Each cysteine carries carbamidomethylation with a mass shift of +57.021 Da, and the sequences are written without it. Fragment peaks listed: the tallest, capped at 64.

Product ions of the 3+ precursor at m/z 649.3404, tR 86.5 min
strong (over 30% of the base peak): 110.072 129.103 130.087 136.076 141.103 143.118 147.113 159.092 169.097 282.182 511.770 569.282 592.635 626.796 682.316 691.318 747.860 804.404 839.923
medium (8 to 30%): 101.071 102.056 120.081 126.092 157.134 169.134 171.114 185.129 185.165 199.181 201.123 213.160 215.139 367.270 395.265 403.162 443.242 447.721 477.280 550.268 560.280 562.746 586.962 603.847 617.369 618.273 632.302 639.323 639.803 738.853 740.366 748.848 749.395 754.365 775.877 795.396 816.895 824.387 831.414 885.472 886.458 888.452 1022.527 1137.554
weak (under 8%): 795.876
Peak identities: int(PA) (169.097), y15+++ (592.635), a2 (143.118), int(PA-CO) (141.103), y1-H2O (129.103), int(IPA) (282.182), y13++ (804.404), immonium H (110.072), y12++ (747.860), y1 (147.113), y11++ (691.318), y8++ (511.770), y14++ (839.923), y1-NH3 (130.087), y9++ (569.282), y10++ (626.796), y11-H2O++ (682.316), y7++ (443.242), y7 (885.472), y15++ (888.452), int(AL-CO) (157.134), y13-H2O++ (795.396), b2 (171.114), y5 (617.369), y8 (1022.527), y12-H2O++ (738.853), y9 (1137.554), int(AL) (185.129), y14-NH3++ (831.414), int(SI) (201.123), int(IPAL) (395.265), immonium E (102.056), y9-H2O++ (560.280)
Hits:
  GIPALIEN[Deamidated]DHHMNSIRK (confidence 99%)
Elemental formula: C83H136N26O26S; Theoretical neutral mass: 1944.9840 Da; Error: +7.9 ppm; Matched intensity: 72%; Protein's organism: Homo sapiens; Neutral mass: 1944.999 Da; Residues the ladder does not order: G1-I2, H11-M12, N13-R16

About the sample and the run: Taxon: Homo sapiens. Sample details: method: Q Exactive, LC-MS/MS. The digestion used trypsin. Fragment ions were generated by HCD.